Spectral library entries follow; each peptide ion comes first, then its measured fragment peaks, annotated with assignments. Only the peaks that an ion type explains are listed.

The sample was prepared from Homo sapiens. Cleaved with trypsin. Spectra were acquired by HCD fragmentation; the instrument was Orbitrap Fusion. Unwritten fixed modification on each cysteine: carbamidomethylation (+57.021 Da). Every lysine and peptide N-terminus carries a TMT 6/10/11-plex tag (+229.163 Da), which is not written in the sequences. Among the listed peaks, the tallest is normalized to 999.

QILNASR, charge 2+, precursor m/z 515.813
158.092 = 266 y1-NH3+
175.118 = 561 y1+
230.169 = 999 intact tag
245.123 = 125 y2-NH3+
262.151 = 103 y2+
316.159 = 48 y3-NH3+
330.232 = 83 a1+
341.220 = 33 int ILN
358.228 = 296 b1+
430.201 = 62 y4-NH3+
443.317 = 620 a2+
447.227 = 42 y4+
471.312 = 330 b2+
506.805 = 80 precursor-H2O++
507.298 = 78 precursor-NH3++
560.310 = 86 y5+
584.397 = 181 b3+
673.398 = 140 y6+
698.436 = 224 b4+
741.476 = 27 a5+
769.473 = 88 b5+
Reliability: 99%